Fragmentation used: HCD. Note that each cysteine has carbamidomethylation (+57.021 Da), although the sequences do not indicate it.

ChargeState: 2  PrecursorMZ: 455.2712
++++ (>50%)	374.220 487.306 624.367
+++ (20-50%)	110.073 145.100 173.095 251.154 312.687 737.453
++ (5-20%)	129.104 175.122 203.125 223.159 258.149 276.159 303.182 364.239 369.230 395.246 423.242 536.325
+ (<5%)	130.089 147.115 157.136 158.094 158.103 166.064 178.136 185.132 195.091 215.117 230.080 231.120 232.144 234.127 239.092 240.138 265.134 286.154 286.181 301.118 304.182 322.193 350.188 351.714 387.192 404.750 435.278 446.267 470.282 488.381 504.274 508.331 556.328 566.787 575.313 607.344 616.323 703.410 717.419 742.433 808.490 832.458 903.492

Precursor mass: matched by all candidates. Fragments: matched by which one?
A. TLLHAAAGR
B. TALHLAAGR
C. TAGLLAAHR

B fits best. Looking at matched b and y ions, we get 9 for A, 15 for B and 6 for C.

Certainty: 99%
Peak identities:
| m/z | ion |
|---|---|
| 487.306 | y5 |
| 374.220 | y4 |
| 624.367 | y6 |
| 312.687 | y6(2+) |
| 110.073 | Imm-H |
| 251.154 | internal-LH |
| 173.095 | b2 |
| 145.100 | a2 |
| 737.453 | y7 |
| 423.242 | b4 |
| 223.159 | internal-LH-CO |
| 369.230 | y7(2+) |
| 395.246 | a4 |
| 175.122 | y1 |
| 303.182 | y3 |
| 536.325 | b5 |
| 364.239 | internal-LHL |
| 322.193 | internal-ALH |
| 286.154 | y3-NH3 |
| 607.344 | y6-NH3 |
| 404.750 | y8(2+) |
| 508.331 | a5 |
| 215.117 | y2-NH3 |
| 232.144 | y2 |
| 158.094 | y1-NH3 |
| 286.181 | b3 |
| 446.267 | precursor-H2O(2+) |
| 717.419 | b8-H2O |
| 185.132 | internal-AL |
| 808.490 | y8 |
| 157.136 | internal-AL-CO |
| 435.278 | internal-ALHL |
| 470.282 | y5-NH3 |